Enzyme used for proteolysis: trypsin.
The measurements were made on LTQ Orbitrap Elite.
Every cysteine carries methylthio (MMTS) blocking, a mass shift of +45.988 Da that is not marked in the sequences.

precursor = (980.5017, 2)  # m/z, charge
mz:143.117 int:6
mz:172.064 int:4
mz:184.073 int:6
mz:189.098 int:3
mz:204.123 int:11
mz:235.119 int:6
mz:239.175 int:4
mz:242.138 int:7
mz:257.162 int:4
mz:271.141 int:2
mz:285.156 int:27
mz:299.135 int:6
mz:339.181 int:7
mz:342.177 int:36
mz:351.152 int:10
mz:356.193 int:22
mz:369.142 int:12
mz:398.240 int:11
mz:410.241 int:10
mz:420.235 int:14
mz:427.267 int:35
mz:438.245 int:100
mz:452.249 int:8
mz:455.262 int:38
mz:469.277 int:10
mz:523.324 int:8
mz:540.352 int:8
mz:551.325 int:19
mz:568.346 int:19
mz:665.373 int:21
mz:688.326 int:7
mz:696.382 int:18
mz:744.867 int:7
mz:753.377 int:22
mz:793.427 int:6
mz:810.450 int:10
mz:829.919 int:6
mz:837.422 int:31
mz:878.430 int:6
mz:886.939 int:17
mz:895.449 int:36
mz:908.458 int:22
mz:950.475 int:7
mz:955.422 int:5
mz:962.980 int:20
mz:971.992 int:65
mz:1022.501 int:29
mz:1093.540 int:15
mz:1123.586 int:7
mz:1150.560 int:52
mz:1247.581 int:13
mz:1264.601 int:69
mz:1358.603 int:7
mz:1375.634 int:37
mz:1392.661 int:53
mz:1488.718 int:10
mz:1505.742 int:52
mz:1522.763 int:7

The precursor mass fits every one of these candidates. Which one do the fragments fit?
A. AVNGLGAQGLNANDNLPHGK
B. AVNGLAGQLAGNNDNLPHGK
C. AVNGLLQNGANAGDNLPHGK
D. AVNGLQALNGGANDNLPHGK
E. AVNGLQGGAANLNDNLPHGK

Answer: C (AVNGLLQNGANAGDNLPHGK). Matched b and y ions stand at 10 for A, 10 for B, 20 for C, 11 for D and 10 for E.

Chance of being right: 99%
Peak labels: 438.245 = y4 | 551.325 = y5 | 665.373 = y6 | 837.422 = y8 | 908.458 = y9 | 1022.501 = y10 | 1093.540 = y11 | 1150.560 = y12 | 1264.601 = y13 | 1392.661 = y14 | 1505.742 = y15 | 753.377 = y15^2+ | 895.449 = y18^2+ | 285.156 = b3 | 342.177 = b4 | 455.262 = b5 | 568.346 = b6 | 810.450 = b8 | 1123.586 = b12 | 1522.763 = b16 | 420.235 = y4-H2O | 1247.581 = y13-NH3 | 1375.634 = y14-NH3 | 688.326 = y14-NH3^2+ | 1488.718 = y15-NH3 | 744.867 = y15-NH3^2+ | 829.919 = y17-NH3^2+ | 886.939 = y18-NH3^2+ | 793.427 = b8-NH3 | 143.117 = a2 | 257.162 = a3 | 427.267 = a5 | 540.352 = a6 | 971.992 = prec-NH3^2+ | 235.119 = internal PH | 271.141 = internal VNG | 356.193 = internal LQN | 398.240 = internal NGLL | 469.277 = internal LLQN